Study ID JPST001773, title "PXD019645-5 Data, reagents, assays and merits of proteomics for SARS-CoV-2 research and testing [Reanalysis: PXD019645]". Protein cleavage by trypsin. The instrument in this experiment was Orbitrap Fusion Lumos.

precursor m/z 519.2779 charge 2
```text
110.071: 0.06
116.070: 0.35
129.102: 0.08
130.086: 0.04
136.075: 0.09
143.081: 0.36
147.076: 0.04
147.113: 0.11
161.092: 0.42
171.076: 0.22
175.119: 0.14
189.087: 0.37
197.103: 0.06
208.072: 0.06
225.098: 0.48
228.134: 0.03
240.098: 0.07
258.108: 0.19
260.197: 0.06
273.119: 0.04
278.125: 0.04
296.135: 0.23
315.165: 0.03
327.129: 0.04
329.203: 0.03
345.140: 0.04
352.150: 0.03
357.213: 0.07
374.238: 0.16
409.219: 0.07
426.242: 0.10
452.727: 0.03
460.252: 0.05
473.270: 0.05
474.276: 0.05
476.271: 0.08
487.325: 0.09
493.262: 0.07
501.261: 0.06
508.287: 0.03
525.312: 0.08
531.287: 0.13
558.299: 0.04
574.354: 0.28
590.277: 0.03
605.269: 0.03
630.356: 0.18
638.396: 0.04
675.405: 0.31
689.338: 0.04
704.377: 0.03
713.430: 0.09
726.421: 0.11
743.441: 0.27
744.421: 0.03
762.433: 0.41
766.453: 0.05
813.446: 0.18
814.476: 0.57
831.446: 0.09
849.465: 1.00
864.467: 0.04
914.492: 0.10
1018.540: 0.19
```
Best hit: STSSTSLNLK
How sure: firm, 99%
Chemical formula: C42H76N12O18; Error: +1.1 ppm; Bond coverage: 8 of 9; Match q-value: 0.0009
Assignments: 849.47: y8 | 161.09: a2 | 762.43: y7 | 189.09: b2 | 675.41: y6 | 574.35: y5 | 171.08: b2-18 | 258.11: b3-18 | 374.24: y3 | 147.11: y1 | 487.33: y4 | 831.45: y8-18 | 129.10: y1-18 | 357.21: y3-17 | 260.20: y2 | 130.09: y1-17 | 345.14: b4-18 | 315.17: int. SLN | 228.13: int. LN | 744.42: y7-18 | 329.20: y6-18^2+